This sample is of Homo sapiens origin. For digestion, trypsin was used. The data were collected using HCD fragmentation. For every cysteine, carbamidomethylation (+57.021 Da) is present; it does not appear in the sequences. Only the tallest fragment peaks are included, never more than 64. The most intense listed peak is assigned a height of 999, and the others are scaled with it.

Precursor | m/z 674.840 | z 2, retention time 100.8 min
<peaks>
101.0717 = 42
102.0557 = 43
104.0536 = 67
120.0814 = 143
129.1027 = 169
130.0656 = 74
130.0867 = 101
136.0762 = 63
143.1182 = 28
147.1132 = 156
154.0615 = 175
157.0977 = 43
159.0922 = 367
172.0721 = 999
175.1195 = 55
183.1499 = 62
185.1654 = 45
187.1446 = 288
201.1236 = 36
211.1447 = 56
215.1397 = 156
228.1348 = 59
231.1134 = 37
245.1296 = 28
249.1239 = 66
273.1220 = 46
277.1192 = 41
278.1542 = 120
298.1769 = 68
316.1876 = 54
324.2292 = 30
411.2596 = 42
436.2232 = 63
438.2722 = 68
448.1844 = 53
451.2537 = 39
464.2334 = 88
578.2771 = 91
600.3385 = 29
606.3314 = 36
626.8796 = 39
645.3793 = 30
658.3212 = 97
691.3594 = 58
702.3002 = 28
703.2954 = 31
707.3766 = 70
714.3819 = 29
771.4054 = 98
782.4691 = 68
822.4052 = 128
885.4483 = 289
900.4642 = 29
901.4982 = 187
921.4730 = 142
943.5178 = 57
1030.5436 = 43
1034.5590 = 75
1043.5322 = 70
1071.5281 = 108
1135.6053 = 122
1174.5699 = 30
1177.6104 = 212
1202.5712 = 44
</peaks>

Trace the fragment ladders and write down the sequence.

Given a precursor m/z of 674.840 and a charge of 2+, the neutral mass equals 1347.665 Da.

y-ion series, C-terminus onward, starting at 19.018 (water plus a proton):
y1 147.1132: +128.0954 = K
y2 278.1542: +131.0410 = M
y3 464.2334: +186.0792 = W
y4 578.2771: +114.0437 = N
y5 691.3594: +113.0823 = L/I
y7 901.4982: +210.1388 = a gap that fits L/I + P (order open)
y8 1030.5436: +129.0454 = E
y9 1177.6104: +147.0668 = F
Mass difference, last y ion to MH+: 171.06 = a gap that fits G + N (order open)

The b series is read from the N-terminus and starts from a proton (1.007):
b 885.4483: +884.4410 = a gap that this step does not resolve
b 1071.5281: +186.0798 = W
b 1202.5712: +131.0431 = M
End of the b ladder to MH+ - H2O: 128.09 = K

Sequence with mass gaps: [gap 171.06]FE[gap 210.1388]LNWMK. Leu and Ile weigh the same, so both are written L.

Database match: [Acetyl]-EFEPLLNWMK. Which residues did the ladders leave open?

171.06 = [Acetyl]-E (calculated 171.053)
210.1388 = PL (calculated 210.137)
Total: 1347.653 Da calculated, 1347.665 Da from the precursor.

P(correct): 0.90
Fragment ions: 102.0557 (imm(E)), 104.0536 (imm(M)), 120.0814 (imm(F)), 129.1027 (y1-18), 130.0867 (y1-17), 147.1132 (y1), 159.0922 (imm(W)), 278.1542 (y2), 324.2292 (int PLL), 438.2722 (int PLLN), 451.2537 (y7^2), 464.2334 (y3), 578.2771 (y4), 691.3594 (y5), 885.4483 (b7), 901.4982 (y7), 1030.5436 (y8), 1071.5281 (b8), 1174.5699 (a9), 1177.6104 (y9), 1202.5712 (b9)